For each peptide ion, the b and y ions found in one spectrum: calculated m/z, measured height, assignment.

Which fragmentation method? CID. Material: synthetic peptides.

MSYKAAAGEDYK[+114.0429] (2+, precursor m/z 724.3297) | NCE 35
219.080(1) <b2>
261.156(72) <y1>
382.143(11) <b3>
390.689(2) <b8^2+>
424.219(100) <y2>
434.196(3) <y7^2+>
455.210(9) <b9^2+>
469.714(3) <y8^2+>
510.238(16) <b4>
512.724(3) <b10^2+>
533.762(2) <y9^2+>
539.246(53) <y3>
581.275(24) <b5>
594.255(11) <b11^2+>
615.293(40) <y10^2+>
652.312(82) <b6>
658.810(27) <y11^2+>
668.289(51) <y4>
780.371(12) <b8>
796.347(98) <y6>
867.384(39) <y7>
909.413(67) <b9>
938.421(38) <y8>
1024.440(97) <b10>
1066.516(16) <y9>
1187.504(79) <b11>
1229.580(8) <y10>

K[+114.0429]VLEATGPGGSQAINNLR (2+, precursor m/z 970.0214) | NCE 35
288.203(1) <y2>
342.214(7) <b2>
402.246(5) <y3>
455.298(17) <b3>
512.775(1) <b10^2+>
516.289(31) <y4>
556.291(5) <b11^2+>
563.802(1) <y11^2+>
584.340(16) <b4>
592.313(2) <y12^2+>
629.373(17) <y5>
642.836(2) <y13^2+>
655.377(21) <b5>
655.839(4) <b13^2+>
678.355(2) <y14^2+>
700.410(21) <y6>
712.381(1) <b14^2+>
756.425(35) <b6>
769.402(1) <b15^2+>
799.418(5) <y16^2+>
813.446(32) <b7>
828.469(13) <y7>
882.966(1) <b17^2+>
910.499(2) <b8>
915.501(12) <y8>
972.522(3) <y9>
1024.542(6) <b10>
1029.544(6) <y10>
1111.574(6) <b11>
1126.596(78) <y11>
1183.618(100) <y12>
1239.633(10) <b12>
1284.666(68) <y13>
1310.670(9) <b13>
1355.703(55) <y14>
1423.754(22) <b14>
1484.745(35) <y15>
1537.797(6) <b15>
1597.829(32) <y16>
1651.840(3) <b16>
1764.924(9) <b17>

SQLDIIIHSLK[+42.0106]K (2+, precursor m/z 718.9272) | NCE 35
216.098(14) <b2>
317.218(16) <y2>
329.182(9) <b3>
384.242(2) <y6^2+>
430.302(9) <y3>
440.784(2) <y7^2+>
444.209(25) <b4>
497.326(7) <y8^2+>
504.280(1) <b9^2+>
517.334(54) <y4>
554.840(11) <y9^2+>
557.293(25) <b5>
560.822(3) <b10^2+>
611.382(50) <y10^2+>
645.874(5) <b11^2+>
654.393(90) <y5>
670.377(22) <b6>
675.411(6) <y11^2+>
767.477(90) <y6>
783.461(13) <b7>
880.561(100) <y7>
920.520(40) <b8>
993.646(45) <y8>
1007.552(12) <b9>
1108.672(50) <y9>
1120.636(14) <b10>
1221.757(38) <y10>
1290.742(35) <b11>

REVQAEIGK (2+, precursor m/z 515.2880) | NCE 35
147.113(2) <y1>
204.134(34) <y2>
257.143(1) <b4^2+>
286.151(3) <b2>
317.218(45) <y3>
357.182(4) <b6^2+>
385.219(4) <b3>
437.237(3) <y8^2+>
442.235(2) <b8^2+>
446.261(6) <y4>
584.315(9) <b5>
645.357(3) <y6>
713.358(100) <b6>
744.425(3) <y7>
826.442(70) <b7>
873.468(3) <y8>
883.463(30) <b8>

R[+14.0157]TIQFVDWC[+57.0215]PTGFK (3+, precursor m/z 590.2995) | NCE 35
257.161(3) <b4^2+>
275.155(7) <y5^2+>
294.181(4) <y2>
330.695(19) <b5^2+>
351.203(12) <y3>
355.171(10) <y6^2+>
380.229(68) <b6^2+>
385.256(4) <b3>
437.743(20) <b7^2+>
448.210(36) <y7^2+>
452.250(2) <y4>
505.724(43) <y8^2+>
513.314(30) <b4>
530.782(100) <b8^2+>
549.303(88) <y5>
555.258(23) <y9^2+>
610.798(51) <b9^2+>
628.792(5) <y10^2+>
660.383(71) <b5>
692.821(3) <y11^2+>
709.334(76) <y6>
738.359(8) <b12^2+>
759.451(44) <b6>
811.893(68) <b13^2+>
874.478(30) <b7>
895.413(31) <y7>
1010.440(81) <y8>
1060.557(4) <b8>
1109.508(5) <y9>
1220.588(3) <b9>
1256.577(1) <y10>